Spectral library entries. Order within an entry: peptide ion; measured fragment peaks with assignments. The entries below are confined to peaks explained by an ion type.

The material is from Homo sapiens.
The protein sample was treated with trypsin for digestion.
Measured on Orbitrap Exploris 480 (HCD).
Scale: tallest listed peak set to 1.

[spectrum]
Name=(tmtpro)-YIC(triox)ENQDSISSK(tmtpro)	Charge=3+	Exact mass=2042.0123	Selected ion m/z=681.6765
Product m/z	Rel. Int.	Annotation
136.08	0.058	imm(Y)
173.13	0.099	int SI-28
183.11	0.043	int SI-18
201.12	0.042	int SI
203.07	0.030	int DS
226.08	0.071	int EN-18
244.09	0.057	int EN
281.04	0.075	int C(triox)E
305.21	0.156	intact tag
440.28	0.124	a1
451.32	0.474	y1
468.28	0.729	b1
538.35	0.529	y2
553.37	0.065	a2
581.36	1.000	b2
607.37	0.042	y3-18
625.38	0.882	y3
732.35	0.094	b3
738.47	0.109	y4
825.50	0.091	y5
861.40	0.127	b4
940.53	0.040	y6
Certainty: 90%

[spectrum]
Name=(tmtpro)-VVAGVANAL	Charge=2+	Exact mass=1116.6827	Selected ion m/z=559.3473
Product m/z	Rel. Int.	Annotation
157.10	0.014	int GV
158.09	0.088	int AN-28
171.11	0.015	int VA
186.09	0.182	int AN
203.14	0.068	y2
228.13	0.031	int VAG
257.12	0.031	int ANA
299.17	0.014	y3-18
300.16	0.017	y3-17
305.21	0.040	intact tag
376.29	0.076	a1
404.28	0.185	b1
503.35	0.200	b2
574.39	0.126	b3
631.41	1.000	b4
702.48	0.098	a5
730.48	0.376	b5
801.51	0.180	b6
915.55	0.015	b7
Certainty: 99%

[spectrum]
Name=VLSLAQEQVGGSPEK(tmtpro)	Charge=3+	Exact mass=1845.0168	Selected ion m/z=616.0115
Product m/z	Rel. Int.	Annotation
157.10	0.100	int VG
173.13	0.122	int LS-28
185.16	0.513	a2
199.11	0.257	int PE-28
200.10	0.167	int AQ
201.12	0.164	int LS
202.08	0.055	int GGS
213.16	0.267	b2
227.10	0.146	int PE
228.13	0.065	int QV
240.10	0.097	int QE-18
258.11	0.169	int QE
272.16	0.085	int SLA
282.18	0.152	b3-18
300.19	0.150	b3
305.21	0.189	intact tag
329.15	0.078	int AQE
330.21	0.081	y3-18^2
339.21	0.888	y3^2
373.72	0.067	y4-18^2
386.17	0.095	int QEQ
395.26	0.063	b4-18
400.22	0.062	int SLAQ
451.32	0.916	y1
457.20	0.063	int AQEQ
484.31	0.065	b5
562.35	0.120	y2-18
580.36	0.690	y2
612.37	0.055	b6
677.41	1.000	y3
741.41	0.066	b7
764.45	0.064	y4
803.46	0.052	y5-18
821.47	0.072	y5
860.48	0.116	y6-18
869.47	0.079	b8
878.49	0.232	y6
Certainty: 99%

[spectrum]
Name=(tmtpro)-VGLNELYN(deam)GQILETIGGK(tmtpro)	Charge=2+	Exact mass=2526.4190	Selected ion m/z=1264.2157
Product m/z	Rel. Int.	Annotation
136.08	0.077	imm(Y)
301.11	0.035	int N(deam)GQ
305.21	0.313	intact tag
357.18	0.034	int LNE
376.29	0.263	a1
404.28	0.655	b1
414.20	0.053	int GLNE
451.32	0.321	y1
461.30	0.229	b2
508.34	0.306	y2
546.39	0.099	a3
565.36	1.000	y3
574.39	0.265	b3
678.45	0.333	y4
688.43	0.268	b4
779.49	0.526	y5
789.48	0.111	a5
817.47	0.554	b5
890.52	0.057	y6-18
902.56	0.103	a6
908.54	0.330	y6
930.56	0.505	b6
1021.62	0.341	y7
1065.63	0.057	a7
1093.62	0.253	b7
1134.70	0.173	y8
1208.65	0.441	b8
1255.21	0.037	precursor-18^2
1255.71	0.090	precursor-17^2
1319.78	0.302	y10
1365.73	0.058	a10
1393.73	0.260	b10
1434.81	0.122	y11
1506.81	0.152	b11
1507.81	0.166	b11 iso1
1597.88	0.080	y12
1619.90	0.077	b12
1620.90	0.088	b12 iso1
1748.94	0.054	b13
1749.94	0.066	b13 iso1
Certainty: 99%